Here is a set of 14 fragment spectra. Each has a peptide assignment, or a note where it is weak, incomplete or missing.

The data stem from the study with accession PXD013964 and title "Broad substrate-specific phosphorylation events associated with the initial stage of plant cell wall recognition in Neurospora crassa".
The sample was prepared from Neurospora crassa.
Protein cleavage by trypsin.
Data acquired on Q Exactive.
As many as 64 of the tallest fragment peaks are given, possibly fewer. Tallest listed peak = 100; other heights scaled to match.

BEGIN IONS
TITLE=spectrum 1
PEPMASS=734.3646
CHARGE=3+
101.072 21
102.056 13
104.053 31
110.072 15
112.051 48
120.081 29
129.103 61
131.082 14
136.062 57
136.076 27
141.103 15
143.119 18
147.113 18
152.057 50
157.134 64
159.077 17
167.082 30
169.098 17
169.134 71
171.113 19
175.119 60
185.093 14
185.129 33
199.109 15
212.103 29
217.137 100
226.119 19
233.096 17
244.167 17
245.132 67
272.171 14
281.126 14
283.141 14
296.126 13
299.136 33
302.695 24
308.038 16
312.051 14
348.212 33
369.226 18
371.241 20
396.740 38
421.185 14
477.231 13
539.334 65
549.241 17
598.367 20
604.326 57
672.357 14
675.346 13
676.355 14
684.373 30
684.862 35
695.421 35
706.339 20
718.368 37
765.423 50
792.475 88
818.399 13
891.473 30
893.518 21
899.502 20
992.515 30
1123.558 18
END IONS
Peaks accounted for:
- y1, 147.113
- y2, 244.167
- y5, 598.367
- y6, 695.421
- y6(2+), 348.212
- y7, 792.475
- y7(2+), 396.740
- y8, 893.518
- b2, 185.129
- y1-H2O, 129.103
- a2, 157.134
- SPN-H2O internal, 281.126
- PNA internal, 283.141
- SPN internal, 299.136
- immonium Q, 101.072
- immonium F, 120.081
Peptide: AISSPNAQS(+79.97)PFQTPPPTRPK
Posterior probability: 0.50
Competing matches: AISS(+79.97)PNAQSPFQTPPPTRPK 0.30; AIS(+79.97)SPNAQSPFQTPPPTRPK 0.05; another sequence or form 0.15
Localization is not certain.
Measured neutral mass: 2200.072 Da

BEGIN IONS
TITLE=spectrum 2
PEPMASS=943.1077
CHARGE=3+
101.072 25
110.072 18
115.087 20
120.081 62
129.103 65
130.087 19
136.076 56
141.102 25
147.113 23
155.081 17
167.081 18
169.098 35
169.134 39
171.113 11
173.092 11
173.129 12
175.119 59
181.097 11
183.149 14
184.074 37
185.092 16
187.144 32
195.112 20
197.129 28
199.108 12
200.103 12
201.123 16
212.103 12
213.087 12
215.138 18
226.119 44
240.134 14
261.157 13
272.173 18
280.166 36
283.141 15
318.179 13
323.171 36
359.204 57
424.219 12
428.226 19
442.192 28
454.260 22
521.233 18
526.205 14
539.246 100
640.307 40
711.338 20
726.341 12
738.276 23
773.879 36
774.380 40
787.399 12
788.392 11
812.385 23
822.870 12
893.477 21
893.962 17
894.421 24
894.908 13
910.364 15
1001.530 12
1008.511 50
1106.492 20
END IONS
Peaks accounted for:
- y1, 147.113
- y2, 261.157
- y3, 318.179
- b8, 787.399
- b10, 1001.530
- y1-H2O, 129.103
- y1-NH3, 130.087
Peptide: RNTASSVATLS(+79.97)SNPDGTLGKVDEEGNK
Posterior probability: 0.25
Competing matches: RNTASSVATLSS(+79.97)NPDGTLGKVDEEGNK 0.20; RNTASSVAT(+79.97)LSSNPDGTLGKVDEEGNK 0.10; RNTASSVATLSSNPDGT(+79.97)LGKVDEEGNK 0.05; another sequence or form 0.40
Localization is not certain.
Measured neutral mass: 2826.301 Da

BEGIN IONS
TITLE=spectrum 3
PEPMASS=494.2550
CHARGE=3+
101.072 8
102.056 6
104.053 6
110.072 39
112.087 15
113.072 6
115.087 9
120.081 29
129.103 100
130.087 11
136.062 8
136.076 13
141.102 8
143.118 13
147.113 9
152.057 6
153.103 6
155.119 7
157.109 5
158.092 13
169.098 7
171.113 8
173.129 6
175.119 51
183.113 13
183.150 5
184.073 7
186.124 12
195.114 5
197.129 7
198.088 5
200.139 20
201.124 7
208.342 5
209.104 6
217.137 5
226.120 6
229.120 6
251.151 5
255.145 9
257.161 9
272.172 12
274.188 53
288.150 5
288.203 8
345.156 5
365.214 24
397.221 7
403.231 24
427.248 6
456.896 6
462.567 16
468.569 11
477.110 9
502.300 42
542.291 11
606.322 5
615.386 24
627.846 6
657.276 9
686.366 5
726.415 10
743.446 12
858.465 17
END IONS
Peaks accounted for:
- y1, 175.119
- y2, 274.188
- y3, 403.231
- y4, 502.300
- y5, 615.386
- y6, 743.446
- y7, 858.465
- b2, 200.139
- b3(2+), 184.073
- y1-H2O, 157.109
- y1-NH3, 158.092
- y2-NH3, 257.161
- y6-NH3, 726.415
- y12-H3PO4(2+), 627.846
- b2-NH3, 183.113
- b5-H3PO4, 397.221
- immonium Q, 101.072
- immonium E, 102.056
- immonium R-NH3, 112.087
Peptide: KAS(+79.97)AGKDQLVEVR
Posterior probability: 0.99
Modifications: phosphorylation on S3
Precursor mass error: -1.0 ppm
Bonds covered: 9 of 12
Measured neutral mass: 1479.743 Da
Order not fixed by the main ion series: K1-A2, A4-K6

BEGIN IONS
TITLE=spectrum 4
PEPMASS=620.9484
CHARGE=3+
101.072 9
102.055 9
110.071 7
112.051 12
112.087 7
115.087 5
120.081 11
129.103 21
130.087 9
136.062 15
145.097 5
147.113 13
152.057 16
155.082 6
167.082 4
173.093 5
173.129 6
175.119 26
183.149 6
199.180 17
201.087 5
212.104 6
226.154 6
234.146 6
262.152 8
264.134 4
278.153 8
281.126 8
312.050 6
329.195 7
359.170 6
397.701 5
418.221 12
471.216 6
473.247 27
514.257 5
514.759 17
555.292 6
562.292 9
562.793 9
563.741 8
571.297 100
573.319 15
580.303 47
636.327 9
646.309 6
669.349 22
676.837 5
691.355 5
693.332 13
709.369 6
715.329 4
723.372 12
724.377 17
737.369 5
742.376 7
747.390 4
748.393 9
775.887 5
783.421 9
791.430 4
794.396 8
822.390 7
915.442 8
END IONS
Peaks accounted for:
- y1, 147.113
- y2, 278.153
- y6, 636.327
- y7, 723.372
- b2, 173.093
- b3, 329.195
- y1-H2O, 129.103
- y1-NH3, 130.087
- b2-H2O, 155.082
- b8-H3PO4, 737.369
- b9-H3PO4, 794.396
- b9-H3PO4(2+), 397.701
- b10-H3PO4(2+), 471.216
- a2, 145.097
- immonium Q, 101.072
- immonium R-NH3, 112.087
Peptide: TARPGS(+79.97)GQGM(+15.99)VSSASIMK
Posterior probability: 0.85
Competing matches: another sequence or form 0.15
Modifications: phosphorylation on S6 and oxidation on M10
Precursor mass error: -2.0 ppm
Bonds covered: 6 of 17
Measured neutral mass: 1859.823 Da
Order not fixed by the main ion series: T1-A2, P4-V11, S13-I16

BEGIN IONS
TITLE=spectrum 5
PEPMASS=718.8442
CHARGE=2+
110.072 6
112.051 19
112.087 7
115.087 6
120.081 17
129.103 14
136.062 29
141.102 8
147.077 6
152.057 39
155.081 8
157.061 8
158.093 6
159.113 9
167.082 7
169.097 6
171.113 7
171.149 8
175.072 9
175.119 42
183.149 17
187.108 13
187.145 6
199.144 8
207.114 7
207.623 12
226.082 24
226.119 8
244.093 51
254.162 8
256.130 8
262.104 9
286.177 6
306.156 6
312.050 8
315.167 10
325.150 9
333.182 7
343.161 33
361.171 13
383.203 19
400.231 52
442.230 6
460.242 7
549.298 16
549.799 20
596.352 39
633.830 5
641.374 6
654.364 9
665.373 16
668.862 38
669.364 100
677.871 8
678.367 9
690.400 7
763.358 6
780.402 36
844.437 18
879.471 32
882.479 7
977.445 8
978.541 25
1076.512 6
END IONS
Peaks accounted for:
- y1, 175.119
- y3, 400.231
- y5, 596.352
- y6, 763.358
- y8, 977.445
- y9, 1076.512
- b2, 175.072
- b3, 262.104
- b4, 361.171
- b5, 460.242
- y1-NH3, 158.093
- y3-NH3, 383.203
- y6-H3PO4, 665.373
- y7-H3PO4, 780.402
- y8-H3PO4, 879.471
- y9-H3PO4, 978.541
- b2-H2O, 157.061
- b3-H2O, 244.093
- b4-H2O, 343.161
- b5-H2O, 442.230
- a2, 147.077
- SV-CO internal, 159.113
- SV-H2O internal, 169.097
- VV-CO internal, 171.149
- SV internal, 187.108
- VV internal, 199.144
- PQ internal, 226.119
- SVV internal, 286.177
- immonium R-NH3, 112.087
Peptide: SSSVVVDS(+79.97)PVPQR
Posterior probability: 0.99
Modifications: phosphorylation on S8
Precursor mass error: +2.1 ppm
Bonds covered: 8 of 12
Measured neutral mass: 1435.674 Da
Order not fixed by the main ion series: V6-D7, P9-V10, P11-Q12

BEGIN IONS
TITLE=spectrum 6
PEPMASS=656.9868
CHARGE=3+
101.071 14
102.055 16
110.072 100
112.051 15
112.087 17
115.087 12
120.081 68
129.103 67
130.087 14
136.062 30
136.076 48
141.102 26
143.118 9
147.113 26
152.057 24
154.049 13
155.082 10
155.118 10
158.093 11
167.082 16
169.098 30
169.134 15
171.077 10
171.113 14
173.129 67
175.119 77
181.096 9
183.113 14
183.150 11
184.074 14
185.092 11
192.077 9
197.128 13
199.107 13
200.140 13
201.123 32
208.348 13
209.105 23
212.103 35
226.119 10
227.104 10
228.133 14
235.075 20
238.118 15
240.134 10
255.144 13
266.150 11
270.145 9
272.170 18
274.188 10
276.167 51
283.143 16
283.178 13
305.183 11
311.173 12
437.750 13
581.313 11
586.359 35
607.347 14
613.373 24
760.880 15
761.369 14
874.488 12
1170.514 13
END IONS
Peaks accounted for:
- y1, 175.119
- y2, 276.167
- b2, 169.098
- y1-NH3, 158.093
- b3-H3PO4, 238.118
- a2, 141.102
- immonium Q, 101.071
- immonium R-NH3, 112.087
Peptide: APS(+79.97)VSVIQVDKMDKDTR
Posterior probability: 0.55
Competing matches: APSVS(+79.97)VIQVDKMDKDTR 0.35
Localization is not certain.
Measured neutral mass: 1967.939 Da

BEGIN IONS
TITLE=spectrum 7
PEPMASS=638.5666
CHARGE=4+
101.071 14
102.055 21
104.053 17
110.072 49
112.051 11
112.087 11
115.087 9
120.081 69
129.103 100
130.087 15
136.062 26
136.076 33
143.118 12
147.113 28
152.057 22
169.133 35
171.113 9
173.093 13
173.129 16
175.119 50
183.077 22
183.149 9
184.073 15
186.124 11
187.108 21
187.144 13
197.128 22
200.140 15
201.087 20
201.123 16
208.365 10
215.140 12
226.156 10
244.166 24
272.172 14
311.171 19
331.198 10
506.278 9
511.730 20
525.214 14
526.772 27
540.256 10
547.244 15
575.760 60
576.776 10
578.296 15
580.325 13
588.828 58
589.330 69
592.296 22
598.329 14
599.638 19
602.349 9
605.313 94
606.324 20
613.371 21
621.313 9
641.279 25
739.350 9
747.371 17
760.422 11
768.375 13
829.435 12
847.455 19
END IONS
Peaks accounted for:
- y1, 147.113
- y2, 244.166
- y3, 331.198
- y6, 602.349
- y8, 760.422
- y9, 847.455
- y17(2+), 829.435
- b9(2+), 511.730
- b10(2+), 547.244
- b11(2+), 575.760
- b12(2+), 641.279
- y1-H2O, 129.103
- y1-NH3, 130.087
- y2-H2O, 226.156
- b11-H3PO4(2+), 526.772
- b12-H3PO4(2+), 592.296
- b15-H3PO4(2+), 747.371
- PVN internal, 311.171
- immonium Q, 101.071
- immonium M, 104.053
- immonium R-NH3, 112.087
Peptide: RRQSS(+79.97)AAGQAGMPVNLSGTGLTSPK
Posterior probability: 0.55
Competing matches: RRQS(+79.97)SAAGQAGMPVNLSGTGLTSPK 0.45
Localization is not certain.
Measured neutral mass: 2550.237 Da

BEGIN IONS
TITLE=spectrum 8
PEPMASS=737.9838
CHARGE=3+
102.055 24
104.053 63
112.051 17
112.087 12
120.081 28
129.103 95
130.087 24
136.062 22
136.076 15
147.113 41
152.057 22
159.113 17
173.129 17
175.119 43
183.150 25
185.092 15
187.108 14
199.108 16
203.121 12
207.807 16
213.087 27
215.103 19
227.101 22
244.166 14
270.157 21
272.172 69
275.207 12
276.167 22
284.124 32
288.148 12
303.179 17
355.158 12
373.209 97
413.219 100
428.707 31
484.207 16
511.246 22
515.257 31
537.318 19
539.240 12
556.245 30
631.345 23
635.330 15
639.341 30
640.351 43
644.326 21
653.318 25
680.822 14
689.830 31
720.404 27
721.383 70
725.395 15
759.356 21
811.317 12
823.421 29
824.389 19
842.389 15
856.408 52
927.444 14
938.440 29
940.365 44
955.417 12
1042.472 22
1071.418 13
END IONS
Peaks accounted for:
- y1, 147.113
- y3, 373.209
- y3(2+), 187.108
- y6, 644.326
- y7, 759.356
- y8, 856.408
- y8(2+), 428.707
- y9, 927.444
- y10, 1042.472
- b8, 940.365
- b9, 1071.418
- y1-H2O, 129.103
- y1-NH3, 130.087
- b8-H3PO4, 842.389
- DAP internal, 284.124
- PDAAE internal, 484.207
- immonium E, 102.055
- immonium M, 104.053
Peptide: KATS(+79.97)EDVEMVDAPDAAEPEK
Posterior probability: 0.60
Competing matches: KAT(+79.97)SEDVEMVDAPDAAEPEK 0.35
Localization is not certain.
Measured neutral mass: 2210.930 Da

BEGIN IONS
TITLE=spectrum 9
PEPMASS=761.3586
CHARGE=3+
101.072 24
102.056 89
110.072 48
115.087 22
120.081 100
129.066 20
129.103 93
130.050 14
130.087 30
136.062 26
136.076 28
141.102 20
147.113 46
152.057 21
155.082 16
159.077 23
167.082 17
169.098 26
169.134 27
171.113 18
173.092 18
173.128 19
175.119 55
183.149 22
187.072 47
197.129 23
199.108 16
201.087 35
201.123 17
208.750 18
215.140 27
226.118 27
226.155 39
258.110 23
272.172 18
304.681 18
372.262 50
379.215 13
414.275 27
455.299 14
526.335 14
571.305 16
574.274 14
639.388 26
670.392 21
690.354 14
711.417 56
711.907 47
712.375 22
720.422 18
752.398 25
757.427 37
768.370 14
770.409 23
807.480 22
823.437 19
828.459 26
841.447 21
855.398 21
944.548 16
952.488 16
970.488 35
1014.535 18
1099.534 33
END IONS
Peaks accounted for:
- y1, 147.113
- y3, 372.262
- y7, 768.370
- y8, 855.398
- b6, 770.409
- b7, 841.447
- b8, 970.488
- b9, 1099.534
- y1-H2O, 129.103
- y1-NH3, 130.087
- y4-H3PO4, 455.299
- y5-H3PO4, 526.335
- y7-H3PO4, 670.392
- y8-H3PO4, 757.427
- y8-H3PO4(2+), 379.215
- y9-H3PO4, 828.459
- y11-H3PO4, 1014.535
- b6-H2O, 752.398
- b7-H2O, 823.437
- a1, 102.056
- a2, 215.140
- EAG internal, 258.110
Peptide: EIERLEAEEAGEASGSAT(+79.97)PKK
Posterior probability: 0.98
Modifications: phosphorylation on T18
Precursor mass error: +2.8 ppm
Bonds covered: 8 of 20
Measured neutral mass: 2281.054 Da
Order not fixed by the main ion series: E1-E6, A10-A13, G15-T18, P19-K20

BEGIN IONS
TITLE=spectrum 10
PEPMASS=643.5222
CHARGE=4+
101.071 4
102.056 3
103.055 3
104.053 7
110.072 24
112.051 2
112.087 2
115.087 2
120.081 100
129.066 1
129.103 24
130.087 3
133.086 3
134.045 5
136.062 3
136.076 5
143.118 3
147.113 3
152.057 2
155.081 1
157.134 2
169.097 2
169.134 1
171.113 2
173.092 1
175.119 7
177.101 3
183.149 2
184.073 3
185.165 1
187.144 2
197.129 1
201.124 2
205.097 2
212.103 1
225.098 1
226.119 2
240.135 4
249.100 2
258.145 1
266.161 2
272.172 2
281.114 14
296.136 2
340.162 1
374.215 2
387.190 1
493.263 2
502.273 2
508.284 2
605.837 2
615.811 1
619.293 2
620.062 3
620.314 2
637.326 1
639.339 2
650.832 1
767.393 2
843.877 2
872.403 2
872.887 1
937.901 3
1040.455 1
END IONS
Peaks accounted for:
- y1, 175.119
- y3, 374.215
- y4, 502.273
- y6, 767.393
- y10(2+), 619.293
- b2, 266.161
- y14-NH3(2+), 872.887
- PN internal, 212.103
- QP internal, 226.119
- QPN internal, 340.162
- immonium Q, 101.071
- immonium M, 104.053
- immonium H, 110.072
- immonium R-NH3, 112.087
- immonium F, 120.081
Peptide: HKDS(+79.97)FDQHMQPNQMQHQAQR
Posterior probability: 0.90
Modifications: phosphorylation on S4
Precursor mass error: -3.7 ppm
Bonds covered: 6 of 19
Measured neutral mass: 2570.060 Da
Order not fixed by the main ion series: H1-K2, D3-Q10, P11-M14, Q15-H16, A18-Q19

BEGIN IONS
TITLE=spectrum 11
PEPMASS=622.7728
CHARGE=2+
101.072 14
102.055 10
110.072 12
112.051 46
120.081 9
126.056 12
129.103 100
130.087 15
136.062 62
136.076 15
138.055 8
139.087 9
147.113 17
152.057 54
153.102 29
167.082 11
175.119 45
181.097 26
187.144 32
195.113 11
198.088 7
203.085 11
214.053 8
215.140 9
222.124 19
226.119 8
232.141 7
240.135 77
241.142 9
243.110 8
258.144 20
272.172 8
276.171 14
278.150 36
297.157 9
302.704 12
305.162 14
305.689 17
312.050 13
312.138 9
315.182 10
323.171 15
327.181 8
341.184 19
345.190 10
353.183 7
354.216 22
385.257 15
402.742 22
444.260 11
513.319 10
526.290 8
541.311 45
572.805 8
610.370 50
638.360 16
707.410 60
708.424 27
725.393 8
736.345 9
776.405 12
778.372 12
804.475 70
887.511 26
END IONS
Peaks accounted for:
- y1, 175.119
- y3, 385.257
- y6, 736.345
- b2, 215.140
- y5-H3PO4, 541.311
- y6-H3PO4, 638.360
- a2, 187.144
Peptide: TIM(+15.99)M(+15.99)PSS(+79.97)PIR
Posterior probability: 0.70
Competing matches: TIM(+15.99)M(+15.99)PS(+79.97)SPIR 0.20
Localization is not certain.
Measured neutral mass: 1243.531 Da

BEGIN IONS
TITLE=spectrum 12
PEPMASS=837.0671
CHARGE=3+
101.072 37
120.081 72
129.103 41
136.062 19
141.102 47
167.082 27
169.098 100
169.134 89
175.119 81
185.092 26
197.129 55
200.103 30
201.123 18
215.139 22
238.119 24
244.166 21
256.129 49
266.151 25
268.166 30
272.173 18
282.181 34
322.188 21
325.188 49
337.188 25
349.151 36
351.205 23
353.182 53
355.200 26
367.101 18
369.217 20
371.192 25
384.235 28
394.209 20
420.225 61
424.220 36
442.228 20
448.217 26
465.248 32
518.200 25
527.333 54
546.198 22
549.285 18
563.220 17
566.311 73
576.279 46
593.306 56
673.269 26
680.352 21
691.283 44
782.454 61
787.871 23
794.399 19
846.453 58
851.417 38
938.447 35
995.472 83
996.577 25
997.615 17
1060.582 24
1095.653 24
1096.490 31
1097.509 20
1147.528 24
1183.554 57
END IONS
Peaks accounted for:
- y1, 175.119
- y2, 322.188
- y4, 566.311
- y5, 680.352
- y6, 794.399
- y7, 851.417
- y8, 938.447
- y9, 995.472
- y11, 1183.554
- b2, 200.103
- b3, 367.101
- b5, 563.220
- b6, 691.283
- y4-NH3, 549.285
- b5-H3PO4, 465.248
- b5-NH3, 546.198
- b6-H3PO4, 593.306
- b6-H2O, 673.269
- a1, 101.072
- ASP-H2O internal, 238.119
- ASP internal, 256.129
- PVA internal, 268.166
- PAL internal, 282.181
- PVQ internal, 325.188
- PVAS internal, 355.200
- immonium F, 120.081
Peptide: QAS(+79.97)PVQPVASPALSTGSGNNPFFR
Posterior probability: 0.99
Modifications: phosphorylation on S3
Precursor mass error: -0.2 ppm
Bonds covered: 13 of 23
Measured neutral mass: 2508.179 Da
Order not fixed by the main ion series: Q1-A2, P4-V5, P7-L13, S14-T15, P21-F22

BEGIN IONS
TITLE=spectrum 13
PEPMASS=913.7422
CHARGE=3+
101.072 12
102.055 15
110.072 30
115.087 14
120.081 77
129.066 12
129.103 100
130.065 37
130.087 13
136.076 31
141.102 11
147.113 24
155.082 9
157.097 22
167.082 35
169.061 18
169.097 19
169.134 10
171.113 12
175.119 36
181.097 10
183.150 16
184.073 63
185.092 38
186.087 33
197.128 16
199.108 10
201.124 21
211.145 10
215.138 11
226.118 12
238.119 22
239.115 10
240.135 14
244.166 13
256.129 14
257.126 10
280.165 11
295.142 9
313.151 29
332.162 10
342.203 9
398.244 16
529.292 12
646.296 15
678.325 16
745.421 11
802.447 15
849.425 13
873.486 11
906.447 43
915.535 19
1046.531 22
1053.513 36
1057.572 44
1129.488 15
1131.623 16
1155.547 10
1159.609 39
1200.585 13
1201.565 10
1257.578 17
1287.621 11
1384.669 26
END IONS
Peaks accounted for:
- y1, 175.119
- y8, 849.425
- y9, 906.447
- y10, 1053.513
- y11, 1200.585
- y12, 1287.621
- y13, 1384.669
- b2, 186.087
- b2-NH3, 169.061
- b11-H3PO4, 1129.488
- b12-H3PO4, 1257.578
- PSF internal, 332.162
- immonium Q, 101.072
- immonium E, 102.055
- immonium F, 120.081
Peptide: GQES(+79.97)TARNSSEKPSFFGGSSTVGWR
Posterior probability: 0.50
Competing matches: GQEST(+79.97)ARNSSEKPSFFGGSSTVGWR 0.15; GQESTARNS(+79.97)SEKPSFFGGSSTVGWR 0.15; GQESTARNSS(+79.97)EKPSFFGGSSTVGWR 0.10
Localization is not certain.
Measured neutral mass: 2738.205 Da

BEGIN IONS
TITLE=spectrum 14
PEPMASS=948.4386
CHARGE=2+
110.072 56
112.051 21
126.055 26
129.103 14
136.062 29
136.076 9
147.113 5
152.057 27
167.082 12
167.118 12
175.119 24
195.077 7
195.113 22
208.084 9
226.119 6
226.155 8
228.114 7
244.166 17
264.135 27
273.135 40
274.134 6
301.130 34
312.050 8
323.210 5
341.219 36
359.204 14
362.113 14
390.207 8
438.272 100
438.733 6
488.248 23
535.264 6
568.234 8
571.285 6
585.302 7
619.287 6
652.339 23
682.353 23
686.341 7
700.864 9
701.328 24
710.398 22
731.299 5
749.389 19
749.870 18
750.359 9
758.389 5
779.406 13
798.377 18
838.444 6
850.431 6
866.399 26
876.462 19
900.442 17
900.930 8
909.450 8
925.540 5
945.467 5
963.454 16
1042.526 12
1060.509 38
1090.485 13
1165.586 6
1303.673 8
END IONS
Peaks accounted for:
- y1, 147.113
- y2, 244.166
- y3, 341.219
- y4, 438.272
- y5, 619.287
- y14(2+), 701.328
- y16(2+), 798.377
- b2, 301.130
- y1-H2O, 129.103
- y2-H2O, 226.155
- y3-H2O, 323.210
- y14-H3PO4, 1303.673
- y14-H3PO4(2+), 652.339
- y15-H3PO4(2+), 700.864
- y16-H3PO4(2+), 749.389
- a2, 273.135
- immonium H, 110.072
- immonium Y, 136.076
Peptide: HYPPPPQSAGSSAT(+79.97)PPPK
Posterior probability: 0.70
Competing matches: HYPPPPQS(+79.97)AGSSATPPPK 0.10; another sequence or form 0.20
Localization is not certain.
Measured neutral mass: 1894.863 Da